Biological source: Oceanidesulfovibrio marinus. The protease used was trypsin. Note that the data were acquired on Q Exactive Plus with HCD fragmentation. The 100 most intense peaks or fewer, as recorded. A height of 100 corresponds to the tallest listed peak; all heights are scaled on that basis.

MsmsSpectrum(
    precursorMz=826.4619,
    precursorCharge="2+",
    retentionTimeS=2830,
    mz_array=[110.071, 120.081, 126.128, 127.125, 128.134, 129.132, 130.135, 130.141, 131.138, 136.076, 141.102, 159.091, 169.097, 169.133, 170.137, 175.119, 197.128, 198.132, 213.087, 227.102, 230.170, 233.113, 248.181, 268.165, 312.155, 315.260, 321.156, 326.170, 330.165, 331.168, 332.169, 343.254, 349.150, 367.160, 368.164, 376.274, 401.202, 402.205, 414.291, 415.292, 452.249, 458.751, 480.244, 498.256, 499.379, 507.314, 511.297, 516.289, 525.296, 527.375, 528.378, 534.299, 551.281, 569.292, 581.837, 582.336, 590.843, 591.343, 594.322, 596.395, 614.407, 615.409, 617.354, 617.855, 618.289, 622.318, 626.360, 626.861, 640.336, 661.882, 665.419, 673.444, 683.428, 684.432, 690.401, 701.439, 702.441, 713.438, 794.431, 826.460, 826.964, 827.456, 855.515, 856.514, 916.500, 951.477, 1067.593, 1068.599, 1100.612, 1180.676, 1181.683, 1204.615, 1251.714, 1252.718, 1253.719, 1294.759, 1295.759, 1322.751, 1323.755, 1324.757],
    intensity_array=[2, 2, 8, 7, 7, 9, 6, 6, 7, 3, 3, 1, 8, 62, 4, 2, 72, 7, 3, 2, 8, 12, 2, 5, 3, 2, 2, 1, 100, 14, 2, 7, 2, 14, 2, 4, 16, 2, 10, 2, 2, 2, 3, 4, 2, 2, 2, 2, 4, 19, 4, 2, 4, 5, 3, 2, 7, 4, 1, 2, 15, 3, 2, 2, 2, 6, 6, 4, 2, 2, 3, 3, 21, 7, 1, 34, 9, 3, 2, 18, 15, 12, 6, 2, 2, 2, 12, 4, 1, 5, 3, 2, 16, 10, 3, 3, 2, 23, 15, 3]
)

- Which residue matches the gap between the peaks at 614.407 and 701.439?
  That is a gap of 87.032, so it matches serine (S) (residue mass 87.032).

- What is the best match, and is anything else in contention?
  1) [TMT6plex]-IAISSPGPDLAAPVD - high

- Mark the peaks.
  126.128  reporter
127.125  reporter
128.134  reporter
129.132  reporter
130.135  reporter
130.141  reporter
131.138  reporter
141.102  internal AP-CO
169.097  internal AP
169.133  internal PV-CO
170.137  internal PV-CO M+1
197.128  internal PV
198.132  internal PV M+1
213.087  internal PD
230.170  whole tag
233.113  y2
268.165  internal APV
312.155  y3-H2O
315.260  a1
326.170  internal PDL
330.165  y3
331.168  y3 M+1
332.169  y3 M+2
343.254  b1
367.160  internal PGPD
368.164  internal PGPD M+1
401.202  y4
402.205  y4 M+1
414.291  b2
415.292  b2 M+1
480.244  internal PGPDL
499.379  a3
527.375  b3
528.378  b3 M+1
551.281  internal PGPDLA
596.395  b4-H2O
614.407  b4
615.409  b4 M+1
673.444  a5
683.428  b5-H2O
684.432  b5-H2O M+1
701.439  b5
702.441  b5 M+1
826.460  parent^2
826.964  parent^2 M+1
855.515  b7
856.514  b7 M+1
951.477  y10
1067.593  b9
1068.599  b9 M+1
1180.676  b10
1181.683  b10 M+1
1251.714  b11
1252.718  b11 M+1
1253.719  b11 M+2
1294.759  a12
1295.759  a12 M+1
1322.751  b12
1323.755  b12 M+1
1324.757  b12 M+2

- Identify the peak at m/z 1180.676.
  The peak at m/z 1180.676 comes from b10, that is, the first 10 residues (IAISSPGPDL), charge 1+.